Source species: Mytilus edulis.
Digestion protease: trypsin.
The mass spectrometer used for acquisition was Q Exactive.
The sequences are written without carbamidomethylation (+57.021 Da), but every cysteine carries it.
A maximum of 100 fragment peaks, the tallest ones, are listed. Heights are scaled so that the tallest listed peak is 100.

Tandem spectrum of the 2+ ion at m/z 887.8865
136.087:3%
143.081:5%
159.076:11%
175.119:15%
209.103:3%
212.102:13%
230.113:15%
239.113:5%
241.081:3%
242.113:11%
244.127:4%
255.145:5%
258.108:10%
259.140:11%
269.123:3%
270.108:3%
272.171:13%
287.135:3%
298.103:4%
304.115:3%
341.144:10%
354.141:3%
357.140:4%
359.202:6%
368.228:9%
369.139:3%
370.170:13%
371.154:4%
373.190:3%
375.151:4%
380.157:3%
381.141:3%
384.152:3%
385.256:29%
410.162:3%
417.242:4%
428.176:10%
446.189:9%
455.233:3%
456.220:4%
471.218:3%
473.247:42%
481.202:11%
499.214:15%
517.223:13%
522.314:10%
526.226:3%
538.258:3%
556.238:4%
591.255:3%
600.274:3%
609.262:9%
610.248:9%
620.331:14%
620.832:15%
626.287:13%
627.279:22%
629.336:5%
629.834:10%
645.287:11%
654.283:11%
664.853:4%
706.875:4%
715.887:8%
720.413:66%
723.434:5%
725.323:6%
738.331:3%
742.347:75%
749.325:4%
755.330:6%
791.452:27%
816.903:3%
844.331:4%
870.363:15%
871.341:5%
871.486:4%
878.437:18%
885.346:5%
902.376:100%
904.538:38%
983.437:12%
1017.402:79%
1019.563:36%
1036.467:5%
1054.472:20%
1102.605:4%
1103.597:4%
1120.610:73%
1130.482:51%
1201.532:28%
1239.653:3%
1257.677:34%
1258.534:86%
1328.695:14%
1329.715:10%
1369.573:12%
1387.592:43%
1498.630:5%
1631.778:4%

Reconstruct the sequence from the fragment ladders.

For the precursor at m/z 887.8865 in charge state 2+, the neutral mass is 1773.758 Da.

The y series goes from the C-terminus, and its starting value is water plus a proton (19.018):
y1 175.119: +156.101 = R
y2 272.171: +97.052 = P
y3 359.202: +87.031 = S
y4 473.247: +114.045 = N
y? 742.347: +269.100 = a stretch of undetermined residues
y? 902.376: +160.029 = C(+57.02)
y? 1017.402: +115.026 = D
y? 1201.532: +184.130 = perhaps A + L/I (order unknown)
y? 1258.534: +57.002 = G
y? 1387.592: +129.058 = E
Beyond the last y ion, up to the whole peptide (MH+): 387.17 = a stretch of undetermined residues

With a proton (1.007) as the starting point, the b ladder from the N-terminus reads:
b2 159.076: +158.069 = perhaps A + S, or G + T (order unknown)
b? 517.223: +358.147 = a stretch of undetermined residues
b? 645.287: +128.064 = perhaps Q, or A + G (order unknown)
b? 1130.482: +485.195 = a stretch of undetermined residues

Given the precursor mass, the b ion at 159.076 and the y ion at 1387.592 break bonds that are 229.10 apart: perhaps Q + T (order unknown)
Given the precursor mass, the b ion at 645.287 and the y ion at 1201.532 break bonds that are 71.05 apart: A
Given the precursor mass, the b ion at 645.287 and the y ion at 1017.402 break bonds that are 113.08 apart: L/I
Given the precursor mass, the b ion at 1130.482 and the y ion at 742.347 break bonds that are 97.06 apart: P
Given the precursor mass, the b ion at 1130.482 and the y ion at 473.247 break bonds that are 172.04 apart: perhaps D + G (order unknown)

Putting the steps together: (158.069 Da)(229.10 Da)EGALDCP(172.04 Da)NSPR. This is not a full sequence. L is written for L/I.

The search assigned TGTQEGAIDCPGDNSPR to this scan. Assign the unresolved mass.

158.069 Da is TG, whose residues add up to 158.069.
229.10 Da is TQ, whose residues add up to 229.106.
172.04 Da is GD, whose residues add up to 172.048.
The peptide's calculated mass is 1773.759 Da.

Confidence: 99%
Identified fragments: 159.076: b2, 175.119: y1, 212.102: int. TQ-H2O, 230.113: int. TQ, 242.113: b3-H2O, 255.145: y2-NH3, 258.108: int. QE, 269.123: int. GTQ-H2O, 270.108: int. PGD, 272.171: y2, 287.135: int. GTQ, 359.202: y3, 370.170: b4-H2O, 371.154: b4-NH3, 384.152: int. PGDN, 455.233: y4-H2O, 456.220: y4-NH3, 473.247: y4, 499.214: b5-H2O, 517.223: b5, 556.238: b6-H2O, 627.279: b7-H2O, 645.287: b7, 725.323: y7-NH3, 742.347: y7, 749.325: y14-H2O²⁺, 885.346: y8-NH3, 902.376: y8, 1017.402: y9, 1130.482: b11, 1201.532: y11, 1258.534: y12, 1369.573: y13-H2O, 1387.592: y13, 1498.630: y14-NH3